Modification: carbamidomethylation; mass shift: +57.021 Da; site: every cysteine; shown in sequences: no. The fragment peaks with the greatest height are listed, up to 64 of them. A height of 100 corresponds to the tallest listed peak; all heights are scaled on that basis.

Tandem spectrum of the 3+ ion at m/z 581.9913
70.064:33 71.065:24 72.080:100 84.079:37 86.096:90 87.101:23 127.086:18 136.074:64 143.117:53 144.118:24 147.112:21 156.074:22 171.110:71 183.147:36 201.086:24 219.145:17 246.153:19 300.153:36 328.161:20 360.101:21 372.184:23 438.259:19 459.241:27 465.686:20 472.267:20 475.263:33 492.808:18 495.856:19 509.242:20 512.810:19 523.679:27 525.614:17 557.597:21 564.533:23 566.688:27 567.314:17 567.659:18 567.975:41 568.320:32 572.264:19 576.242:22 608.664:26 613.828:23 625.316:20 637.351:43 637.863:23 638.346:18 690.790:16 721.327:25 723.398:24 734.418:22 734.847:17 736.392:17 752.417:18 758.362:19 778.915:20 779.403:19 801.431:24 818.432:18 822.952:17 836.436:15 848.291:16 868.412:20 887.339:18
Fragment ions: P immonium 70.064 | V immonium 72.080 | L/I immonium 86.096 | Y immonium 136.074 | a2 143.117 | b2 171.110 | b3 300.153 | internal-AEK(carb) 372.184 | y3 459.241 | y7^2 475.263 | y10^2 637.351 | y12-17^2 778.915 | y6-18 818.432 | y13^2 822.952 | y6 836.436
Peptide: VAEK(carb)PLNLTYIHFR, 0.90
Error: +3.0 ppm
Explained intensity: 38%
Backbone bonds with an ion: 7 of 13
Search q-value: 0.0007
From protein: Outer envelope pore protein 24 (L484_021189, W9SHG8)
Location: 79-92
Precursor neutral mass: 1742.952 Da

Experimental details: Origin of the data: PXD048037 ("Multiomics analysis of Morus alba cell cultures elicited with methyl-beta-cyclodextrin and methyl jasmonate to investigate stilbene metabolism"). Species of origin: Morus alba. Sample conditions: material: suspension culture cells; extract: total protein, phenol extraction, tryptic digest. Enzyme: trypsin. Note that the data were acquired on 6550 iFunnel Q-TOF LC/MS with CID fragmentation.